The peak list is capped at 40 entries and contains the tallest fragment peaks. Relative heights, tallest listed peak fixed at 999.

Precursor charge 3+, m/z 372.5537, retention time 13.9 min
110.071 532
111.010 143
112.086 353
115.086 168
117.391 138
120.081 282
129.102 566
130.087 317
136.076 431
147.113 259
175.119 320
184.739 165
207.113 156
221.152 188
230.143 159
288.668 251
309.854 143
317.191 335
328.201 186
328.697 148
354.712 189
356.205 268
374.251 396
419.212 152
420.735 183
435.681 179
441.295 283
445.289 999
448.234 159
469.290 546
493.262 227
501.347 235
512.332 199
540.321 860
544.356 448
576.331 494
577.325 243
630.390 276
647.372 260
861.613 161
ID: QRALAMAARK [high]
Modified residues: none
Formula: C46H86N18O12S
Calculated mass: 1114.6393 Da
Share of listed intensity explained: 50%
Cleavages seen: 6 of 9
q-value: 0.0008
Organism: Mus musculus
Observed mass: 1114.639 Da
Order not fixed by the main ion series: Q1-A3, A8-R9
Peaks accounted for:
445.289  y4
540.321  b5
129.102  y1-H2O
469.290  b4
576.331  y5
374.251  y3
112.086  R-NH3 immonium
130.087  y1-NH3
441.295  a4
356.205  b3
647.372  y6
147.113  y1
288.668  y5^2
512.332  a5

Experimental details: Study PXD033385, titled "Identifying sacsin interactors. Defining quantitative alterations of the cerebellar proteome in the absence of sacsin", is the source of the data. The study's record names Homo sapiens and Mus musculus. Sample conditions: strain: C57BL/6; material: cerebellum; genotype: wild type; extract: whole tissue lysate (8 M urea); method: Orbitrap Exploris 480. Digestion enzyme: trypsin. Fragmentation mode: HCD.